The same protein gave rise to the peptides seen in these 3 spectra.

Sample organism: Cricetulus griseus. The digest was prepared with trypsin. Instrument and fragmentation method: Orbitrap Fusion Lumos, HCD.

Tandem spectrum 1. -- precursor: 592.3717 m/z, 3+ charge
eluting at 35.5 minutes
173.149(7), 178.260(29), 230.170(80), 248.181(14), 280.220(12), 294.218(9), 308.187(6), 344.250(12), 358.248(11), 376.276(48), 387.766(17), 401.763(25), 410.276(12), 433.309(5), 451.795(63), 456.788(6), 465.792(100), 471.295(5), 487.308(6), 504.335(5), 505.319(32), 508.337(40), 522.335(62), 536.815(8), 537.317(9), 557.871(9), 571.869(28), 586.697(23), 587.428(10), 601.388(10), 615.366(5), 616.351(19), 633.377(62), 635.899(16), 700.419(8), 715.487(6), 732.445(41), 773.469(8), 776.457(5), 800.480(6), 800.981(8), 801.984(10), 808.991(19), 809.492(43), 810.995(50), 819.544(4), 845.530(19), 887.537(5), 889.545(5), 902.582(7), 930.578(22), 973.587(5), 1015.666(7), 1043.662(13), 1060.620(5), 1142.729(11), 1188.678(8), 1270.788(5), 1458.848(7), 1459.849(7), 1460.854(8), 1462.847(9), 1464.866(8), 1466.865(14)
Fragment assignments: 376.28 (y1 +K(+229.16)) | 505.32 (y2 +E) | 633.38 (y3 +Q) | 732.45 (y4 +V) | 845.53 (y5 +L) | 973.59 (y6 +Q) | 1060.62 (y7 +S) | 1188.68 (y8 +Q) | 587.43 (b1 +(+229.16)-K(+229.16)) | 294.22 (b1²⁺) | 715.49 (b2 +Q) | 358.25 (b2²⁺) | 401.76 (b3²⁺ +S) | 930.58 (b4 +Q) | 465.79 (b4²⁺) | 1043.66 (b5 +L) | 522.34 (b5²⁺) | 1142.73 (b6 +V) | 571.87 (b6²⁺) | 1270.79 (b7 +Q) | 635.90 (b7²⁺) | 700.42 (b8²⁺ +E) | 487.31 (y2-H2O) | 615.37 (y3-H2O) | 616.35 (y3-NH3) | 308.19 (y3-H2O²⁺) | 456.79 (b4-H2O²⁺) | 902.58 (a4) | 1015.67 (a5) | 586.70 (precursor-NH3³⁺) | 230.17 (intact tag)
Interpretation: (+229.16)-K(+229.16)QSQLVQEK(+229.16) - almost certain, 99%

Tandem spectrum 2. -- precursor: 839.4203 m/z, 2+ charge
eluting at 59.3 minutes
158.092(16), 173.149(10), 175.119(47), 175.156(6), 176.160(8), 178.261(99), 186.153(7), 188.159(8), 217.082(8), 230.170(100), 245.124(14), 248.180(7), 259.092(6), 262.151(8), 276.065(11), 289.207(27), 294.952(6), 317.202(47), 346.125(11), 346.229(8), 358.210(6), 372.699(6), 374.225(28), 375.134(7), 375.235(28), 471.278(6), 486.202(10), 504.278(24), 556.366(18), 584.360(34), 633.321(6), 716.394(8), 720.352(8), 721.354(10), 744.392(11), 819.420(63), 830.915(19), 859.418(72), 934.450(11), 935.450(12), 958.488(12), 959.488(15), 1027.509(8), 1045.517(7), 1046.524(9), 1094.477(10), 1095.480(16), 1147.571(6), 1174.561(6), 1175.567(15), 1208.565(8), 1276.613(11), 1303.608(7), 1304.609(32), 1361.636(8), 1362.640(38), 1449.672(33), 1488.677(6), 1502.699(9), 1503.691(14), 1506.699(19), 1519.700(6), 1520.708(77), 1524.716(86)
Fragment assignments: 175.12 (y1 +R) | 262.15 (y2 +S) | 375.24 (y3 +L) | 504.28 (y4 +E) | 633.32 (y5 +E) | 720.35 (y6 +S) | 819.42 (y7 +V) | 934.45 (y8 +D) | 1094.48 (y9 +C(+57.02)) | 1304.61 (y11 +PL) | 1361.64 (y12 +G) | 317.20 (b1 +(+229.16)-S) | 374.23 (b2 +G) | 471.28 (b3 +P) | 584.36 (b4 +L) | 744.39 (b5 +C(+57.02)) | 859.42 (b6 +D) | 958.49 (b7 +V) | 1045.52 (b8 +S) | 1174.56 (b9 +E) | 1303.61 (b10 +E) | 158.09 (y1-NH3) | 245.12 (y2-NH3) | 358.21 (y3-NH3) | 1027.51 (b8-H2O) | 289.21 (a1) | 346.23 (a2) | 556.37 (a4) | 716.39 (a5) | 217.08 (int. SE) | 259.09 (int. EE) | 276.07 (int. C(+57.02)D) | 346.13 (int. SEE) | 375.13 (int. C(+57.02)DV) | 486.20 (int. PLC(+57.02)D) | 230.17 (intact tag) | 935.45 (y8 iso1) | 1046.52 (b8 iso1)
Interpretation: (+229.16)-SGPLC(+57.02)DVSEELSR - almost certain, 99%

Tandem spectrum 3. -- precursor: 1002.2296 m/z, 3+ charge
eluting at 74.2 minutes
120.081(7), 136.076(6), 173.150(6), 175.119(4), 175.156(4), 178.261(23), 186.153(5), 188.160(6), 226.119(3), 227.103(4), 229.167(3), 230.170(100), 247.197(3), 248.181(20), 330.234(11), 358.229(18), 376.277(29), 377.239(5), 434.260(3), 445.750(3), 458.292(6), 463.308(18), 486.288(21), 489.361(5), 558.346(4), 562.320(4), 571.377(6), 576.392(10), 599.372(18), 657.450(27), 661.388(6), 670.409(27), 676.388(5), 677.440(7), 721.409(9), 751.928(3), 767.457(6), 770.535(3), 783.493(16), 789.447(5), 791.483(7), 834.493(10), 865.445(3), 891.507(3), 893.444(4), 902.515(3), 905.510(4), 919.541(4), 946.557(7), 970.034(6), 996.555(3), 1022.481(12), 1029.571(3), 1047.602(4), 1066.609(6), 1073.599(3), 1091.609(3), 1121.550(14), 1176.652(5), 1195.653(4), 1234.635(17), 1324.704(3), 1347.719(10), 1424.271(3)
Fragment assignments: 376.28 (y1 +K(+229.16)) | 463.31 (y2 +S) | 576.39 (y3 +L) | 677.44 (y4 +T) | 791.48 (y5 +N) | 919.54 (y6 +Q) | 1066.61 (y7 +F) | 1195.65 (y8 +E) | 1324.70 (y9 +E) | 358.23 (b1 +(+229.16)-Q) | 486.29 (b2 +Q) | 599.37 (b3 +L) | 670.41 (b4 +A) | 783.49 (b5 +L) | 946.56 (b6 +Y) | 1047.60 (b7 +T) | 1176.65 (b8 +E) | 767.46 (b9²⁺ +K(+229.16)) | 905.51 (b11²⁺ +FE) | 970.03 (b12²⁺ +E) | 902.52 (y6-NH3) | 330.23 (a1) | 458.29 (a2) | 571.38 (a3) | 996.56 (precursor-NH3³⁺) | 120.08 (immonium F) | 136.08 (immonium Y) | 230.17 (intact tag)
Interpretation: (+229.16)-QQLALYTEK(+229.16)FEEFQNTLSK(+229.16) - almost certain, 99%
Probable second peptide in the scan: (+229.16)-FGLEGC(+57.02)EVLIPALK(+229.16) (2+), giving 434.26 (b2) | 489.36 (y2) | 657.45 (y4) | 676.39 (b4) | 770.54 (y5) | 893.44 (b6) | 1022.48 (b7) | 1121.55 (b8) | 1234.64 (b9) | 1347.72 (b10)

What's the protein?
Alpha-taxilin (Txlna, G3H949).

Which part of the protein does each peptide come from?
SGPLCDVSEELSR (64-76), KQSQLVQEK (216-224), QQLALYTEKFEEFQNTLSK (385-403).

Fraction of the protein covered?
7% coverage, from 41 of 557 residues.